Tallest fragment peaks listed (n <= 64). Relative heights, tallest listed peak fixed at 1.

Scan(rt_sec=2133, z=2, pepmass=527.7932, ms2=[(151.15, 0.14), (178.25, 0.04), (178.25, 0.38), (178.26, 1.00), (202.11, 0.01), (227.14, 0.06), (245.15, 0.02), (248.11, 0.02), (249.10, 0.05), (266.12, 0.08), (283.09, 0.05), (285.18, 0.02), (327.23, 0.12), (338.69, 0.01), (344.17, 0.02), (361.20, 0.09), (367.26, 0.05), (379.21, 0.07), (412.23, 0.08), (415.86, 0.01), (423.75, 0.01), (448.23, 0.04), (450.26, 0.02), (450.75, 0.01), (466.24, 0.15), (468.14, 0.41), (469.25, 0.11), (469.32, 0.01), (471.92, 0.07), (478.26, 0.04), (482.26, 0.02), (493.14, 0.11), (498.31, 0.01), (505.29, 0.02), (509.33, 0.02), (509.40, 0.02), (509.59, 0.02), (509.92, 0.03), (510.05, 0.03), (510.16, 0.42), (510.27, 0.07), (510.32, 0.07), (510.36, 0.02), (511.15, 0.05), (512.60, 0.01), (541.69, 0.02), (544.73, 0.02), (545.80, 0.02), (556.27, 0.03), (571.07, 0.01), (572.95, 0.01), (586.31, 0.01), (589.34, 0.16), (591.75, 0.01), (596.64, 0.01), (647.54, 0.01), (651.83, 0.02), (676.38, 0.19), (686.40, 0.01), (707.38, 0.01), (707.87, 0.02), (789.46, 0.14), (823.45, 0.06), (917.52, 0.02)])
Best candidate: HQLPLPHNV, very high, 99%
Elemental formula: C48H75N15O12 | Theoretical neutral mass: 1053.5720 Da | Mass error: -0.1 ppm | Share of listed intensity explained: 26% | Bond coverage: 7 of 8
Labelled peaks: 466.24: y4, 676.38: y6 +PL, 338.69: y6++, 789.46: y7 +L, 917.52: y8 +Q, 266.12: b2 +HQ, 379.21: b3 +L, 589.34: b5 +PL, 686.40: b6 +P, 823.45: b7 +H, 412.23: b7++, 469.25: b8++ +N, 448.23: y4-H2O, 450.75: y8-NH3++, 248.11: b2-H2O, 249.10: b2-NH3, 361.20: b3-H2O

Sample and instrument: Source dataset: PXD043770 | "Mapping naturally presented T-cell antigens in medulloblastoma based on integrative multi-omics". The sample comes from Homo sapiens. Experimental condition: material: brain tumor tissue; clinical group: medulloblastoma; extract: HLA class I immunoprecipitation (W6/32). No digest: the peptides were measured without adding a protease. Mass spectrometer Orbitrap Fusion Lumos, fragmentation CID.